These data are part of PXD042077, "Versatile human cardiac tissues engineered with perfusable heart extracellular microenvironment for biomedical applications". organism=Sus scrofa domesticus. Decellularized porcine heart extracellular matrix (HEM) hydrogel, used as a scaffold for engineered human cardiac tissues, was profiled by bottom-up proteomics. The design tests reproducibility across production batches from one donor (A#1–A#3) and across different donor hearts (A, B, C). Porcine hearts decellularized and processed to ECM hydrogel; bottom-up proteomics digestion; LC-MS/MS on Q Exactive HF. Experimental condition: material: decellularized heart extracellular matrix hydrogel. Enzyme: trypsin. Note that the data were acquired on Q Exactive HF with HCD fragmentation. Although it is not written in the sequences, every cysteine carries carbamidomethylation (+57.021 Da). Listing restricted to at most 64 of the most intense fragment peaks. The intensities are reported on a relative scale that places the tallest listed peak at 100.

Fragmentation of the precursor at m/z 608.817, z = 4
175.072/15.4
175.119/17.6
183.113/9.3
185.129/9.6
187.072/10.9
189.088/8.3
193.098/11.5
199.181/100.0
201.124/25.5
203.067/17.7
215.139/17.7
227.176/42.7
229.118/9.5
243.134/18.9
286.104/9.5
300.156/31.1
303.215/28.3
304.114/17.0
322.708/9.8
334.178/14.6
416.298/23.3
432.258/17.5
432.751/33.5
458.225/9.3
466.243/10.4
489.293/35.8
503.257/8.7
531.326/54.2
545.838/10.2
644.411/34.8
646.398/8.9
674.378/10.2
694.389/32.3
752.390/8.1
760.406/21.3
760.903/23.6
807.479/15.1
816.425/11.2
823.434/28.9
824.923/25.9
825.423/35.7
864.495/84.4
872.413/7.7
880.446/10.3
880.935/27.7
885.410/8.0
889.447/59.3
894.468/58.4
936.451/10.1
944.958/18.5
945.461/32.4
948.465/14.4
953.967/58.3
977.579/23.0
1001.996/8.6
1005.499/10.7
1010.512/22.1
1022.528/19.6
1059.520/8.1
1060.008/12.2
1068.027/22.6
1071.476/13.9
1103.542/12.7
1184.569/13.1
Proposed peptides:
1) ILADLEEENRNLQAEYDRLK [99%]
Modifications: none | Molecular formula: C104H170N30O37 | Calculated mass: 2431.2343 Da | Cleavages seen: 13 of 19 | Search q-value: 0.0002 | Order not shown by the fragments: N9-L12, R18-K20
Peak annotations:
y3	416.298
y4	531.326
y5	694.389
y6	823.434
y7	894.468
y8	1022.528
y12²⁺	760.406
y13²⁺	824.923
y14²⁺	889.447
y15²⁺	953.967
y16²⁺	1010.512
y17²⁺	1068.027
y18²⁺	1103.542
b2	227.176
y8-NH3	1005.499
y8-NH3²⁺	503.257
y14-H2O²⁺	880.446
y14-NH3²⁺	880.935
y15-H2O²⁺	944.958
y15-NH3²⁺	945.461
y16-NH3²⁺	1001.996
a2	199.181
int. LA	185.129
int. AD	187.072
int. DL-CO	201.124
int. LE-CO	215.139
int. DL	229.118
int. LE	243.134
int. LAD	300.156
y12²⁺ isotope	760.903
y13²⁺ isotope	825.423